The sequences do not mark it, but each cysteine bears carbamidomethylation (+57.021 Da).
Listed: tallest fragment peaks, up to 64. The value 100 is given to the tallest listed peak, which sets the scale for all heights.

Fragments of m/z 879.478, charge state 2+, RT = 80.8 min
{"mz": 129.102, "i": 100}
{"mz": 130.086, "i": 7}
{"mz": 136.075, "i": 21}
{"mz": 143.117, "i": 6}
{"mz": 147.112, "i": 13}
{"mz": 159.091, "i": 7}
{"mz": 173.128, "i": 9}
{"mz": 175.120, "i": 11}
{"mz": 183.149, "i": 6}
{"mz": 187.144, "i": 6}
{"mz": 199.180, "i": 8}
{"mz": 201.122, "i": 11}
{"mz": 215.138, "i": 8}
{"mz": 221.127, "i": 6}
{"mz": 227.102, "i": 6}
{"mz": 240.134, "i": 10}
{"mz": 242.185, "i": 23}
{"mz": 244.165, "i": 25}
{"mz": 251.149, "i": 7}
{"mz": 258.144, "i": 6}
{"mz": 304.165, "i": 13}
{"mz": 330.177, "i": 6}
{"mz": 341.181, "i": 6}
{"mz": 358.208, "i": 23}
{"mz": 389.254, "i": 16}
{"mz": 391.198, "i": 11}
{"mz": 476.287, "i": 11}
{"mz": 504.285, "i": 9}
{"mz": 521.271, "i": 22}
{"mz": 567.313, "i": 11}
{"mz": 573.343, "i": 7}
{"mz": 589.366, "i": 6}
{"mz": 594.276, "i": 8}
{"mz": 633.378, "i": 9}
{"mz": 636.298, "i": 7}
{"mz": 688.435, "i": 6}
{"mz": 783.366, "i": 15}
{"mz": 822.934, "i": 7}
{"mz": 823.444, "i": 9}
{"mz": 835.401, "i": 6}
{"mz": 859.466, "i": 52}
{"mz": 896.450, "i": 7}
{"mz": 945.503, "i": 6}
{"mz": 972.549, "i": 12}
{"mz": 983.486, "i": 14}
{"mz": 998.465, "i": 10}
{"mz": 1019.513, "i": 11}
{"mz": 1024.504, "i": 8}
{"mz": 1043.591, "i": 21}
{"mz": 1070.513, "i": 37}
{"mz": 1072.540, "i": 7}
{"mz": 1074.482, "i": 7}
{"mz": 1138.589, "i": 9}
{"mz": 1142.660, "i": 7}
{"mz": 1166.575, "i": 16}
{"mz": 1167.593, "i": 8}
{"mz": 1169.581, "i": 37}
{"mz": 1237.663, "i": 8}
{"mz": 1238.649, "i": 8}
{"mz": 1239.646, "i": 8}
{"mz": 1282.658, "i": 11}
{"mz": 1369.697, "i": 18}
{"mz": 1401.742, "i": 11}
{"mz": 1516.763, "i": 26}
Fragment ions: 147.11 is y1 +K | 244.17 is y2 +P | 358.21 is y3 +N | 521.27 is y4 +Y | 636.30 is y5 +D | 783.37 is y6 +F | 896.45 is y7 +I | 983.49 is y8 +S | 1070.51 is y9 +S | 1169.58 is y10 +V | 1282.66 is y11 +I | 1369.70 is y12 +S | 1516.76 is y13 +F | 822.93 is y14++ +K | 242.19 is b2 +IK | 389.25 is b3 +F | 476.29 is b4 +S | 589.37 is b5 +I | 688.44 is b6 +V | 129.10 is y1-H2O | 130.09 is y1-NH3 | 341.18 is y3-NH3 | 173.13 is SI-CO internal | 201.12 is SI internal | 136.08 is Imm-Y
Hits:
1. IKFSIVSSIFDYNPK | firm
Modifications: none
Elemental formula: C84H128N18O23
Monoisotopic mass: 1756.9400 Da
Share of listed intensity explained: 56%
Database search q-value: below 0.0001
From protein: Eukaryotic translation initiation factor 3 subunit C (A0A7M7QF20)
Measured neutral mass: 1756.941 Da
Stretches of unproven order: none

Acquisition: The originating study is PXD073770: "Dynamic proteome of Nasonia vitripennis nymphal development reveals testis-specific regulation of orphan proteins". The sample material stems from Nasonia vitripennis. Digestion protease: trypsin. For these measurements the instrument was Q Exactive HF.